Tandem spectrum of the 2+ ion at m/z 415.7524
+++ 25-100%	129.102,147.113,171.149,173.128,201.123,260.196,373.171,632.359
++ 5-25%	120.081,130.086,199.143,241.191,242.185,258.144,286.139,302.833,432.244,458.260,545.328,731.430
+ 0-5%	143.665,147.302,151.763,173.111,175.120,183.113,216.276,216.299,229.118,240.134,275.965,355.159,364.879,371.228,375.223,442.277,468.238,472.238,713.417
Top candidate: VVSIGDIK
Chance of being right: 99%
Modified residues: none; Monoisotopic mass: 829.4909 Da; Bonds covered: 7 of 7; Source protein: 2-dehydro-3-deoxyphosphooctonate aldolase (kdsA, B4EVS0); Position in protein: 5-12; Species: Proteus mirabilis; Measured neutral mass: 829.490 Da; Order not fixed by the main ion series: none
Annotation:
| m/z | ion |
|---|---|
| 129.102 | y1-H2O |
| 130.086 | y1-NH3 |
| 147.113 | y1 |
| 171.149 | a2 |
| 173.128 | int. SI-CO |
| 183.113 | int. SI-H2O |
| 199.143 | b2 |
| 201.123 | int. SI |
| 229.118 | int. DI |
| 240.134 | int. SIG-H2O |
| 242.185 | y2-H2O |
| 258.144 | int. SIG |
| 260.196 | y2 |
| 286.139 | int. IGD |
| 373.171 | int. SIGD |
| 375.223 | y3 |
| 432.244 | y4 |
| 545.328 | y5 |
| 632.359 | y6 |
| 713.417 | y7-H2O |
| 731.430 | y7 |

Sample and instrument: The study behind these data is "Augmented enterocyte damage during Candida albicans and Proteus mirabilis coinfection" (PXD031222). The study's record names Candida albicans and Proteus mirabilis HI4320. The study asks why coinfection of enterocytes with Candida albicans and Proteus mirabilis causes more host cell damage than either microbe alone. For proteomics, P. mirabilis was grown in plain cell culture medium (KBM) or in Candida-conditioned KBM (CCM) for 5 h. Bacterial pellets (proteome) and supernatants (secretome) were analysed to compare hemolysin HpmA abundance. The sample: strain: HI4320; medium: KBM cell culture medium; treatment: none (unconditioned medium); time: 5 h. Proteins were cut into peptides with trypsin. Data were collected on Q Exactive HF.